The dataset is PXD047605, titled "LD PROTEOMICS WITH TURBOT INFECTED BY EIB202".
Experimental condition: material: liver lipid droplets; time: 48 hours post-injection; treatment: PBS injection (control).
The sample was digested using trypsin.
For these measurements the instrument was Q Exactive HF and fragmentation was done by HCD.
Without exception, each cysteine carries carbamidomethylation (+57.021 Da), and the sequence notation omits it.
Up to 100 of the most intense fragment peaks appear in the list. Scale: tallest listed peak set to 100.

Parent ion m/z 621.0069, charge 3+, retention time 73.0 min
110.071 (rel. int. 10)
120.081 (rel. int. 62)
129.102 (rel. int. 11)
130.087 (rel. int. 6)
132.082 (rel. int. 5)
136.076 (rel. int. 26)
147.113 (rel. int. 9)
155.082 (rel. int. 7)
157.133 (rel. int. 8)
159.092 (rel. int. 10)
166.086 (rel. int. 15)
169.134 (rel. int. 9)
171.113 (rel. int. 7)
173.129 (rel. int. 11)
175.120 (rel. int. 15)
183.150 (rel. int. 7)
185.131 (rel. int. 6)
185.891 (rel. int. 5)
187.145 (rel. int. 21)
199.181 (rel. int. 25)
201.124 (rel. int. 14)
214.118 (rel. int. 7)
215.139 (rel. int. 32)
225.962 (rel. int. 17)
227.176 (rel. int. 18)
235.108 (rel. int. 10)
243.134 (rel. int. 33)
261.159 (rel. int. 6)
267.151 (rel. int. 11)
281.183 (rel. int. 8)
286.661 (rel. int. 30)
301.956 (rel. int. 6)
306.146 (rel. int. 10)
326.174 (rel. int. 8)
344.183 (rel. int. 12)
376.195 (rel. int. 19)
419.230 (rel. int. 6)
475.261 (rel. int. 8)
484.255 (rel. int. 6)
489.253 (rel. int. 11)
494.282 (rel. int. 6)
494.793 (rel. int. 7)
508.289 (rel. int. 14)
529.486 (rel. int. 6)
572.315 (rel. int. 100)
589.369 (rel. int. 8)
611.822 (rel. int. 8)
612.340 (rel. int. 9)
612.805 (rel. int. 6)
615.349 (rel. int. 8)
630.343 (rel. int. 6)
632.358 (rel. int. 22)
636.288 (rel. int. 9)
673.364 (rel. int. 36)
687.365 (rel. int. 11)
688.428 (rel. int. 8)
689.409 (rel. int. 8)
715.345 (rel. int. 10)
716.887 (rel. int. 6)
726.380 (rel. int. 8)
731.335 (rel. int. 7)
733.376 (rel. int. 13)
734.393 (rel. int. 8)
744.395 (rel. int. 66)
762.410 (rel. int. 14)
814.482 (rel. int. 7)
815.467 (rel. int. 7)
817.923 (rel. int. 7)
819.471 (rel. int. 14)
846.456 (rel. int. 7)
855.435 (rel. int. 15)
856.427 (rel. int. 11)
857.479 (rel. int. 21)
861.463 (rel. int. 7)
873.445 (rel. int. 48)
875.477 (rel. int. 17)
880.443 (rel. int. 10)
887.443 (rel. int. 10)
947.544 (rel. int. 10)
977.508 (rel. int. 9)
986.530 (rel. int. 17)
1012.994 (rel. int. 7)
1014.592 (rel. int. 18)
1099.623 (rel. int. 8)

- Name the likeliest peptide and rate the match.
  IETITGFLIEATPVGGSR
Match confidence: very strong

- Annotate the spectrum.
  175.120 y1 | 376.195 y4 | 475.261 y5 | 572.315 y6 | 286.661 y6++ | 673.364 y7 | 744.395 y8 | 873.445 y9 | 986.530 y10 | 1099.623 y11 | 243.134 b2 | 344.183 b3 | 762.410 b7 | 855.435 y9-H2O | 326.174 b3-H2O | 857.479 b8-H2O | 215.139 a2 | 199.181 LI-CO internal | 214.118 VGG internal | 227.176 LI internal | 261.159 FL internal | 306.146 TGF internal | 419.230 ITGF internal | 120.081 imm(F)

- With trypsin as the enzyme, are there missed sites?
  None.

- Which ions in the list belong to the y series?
  y1, y4, y5, y6, y7, y8, y9, y10 and y11.

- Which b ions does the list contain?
  b2, b3 and b7.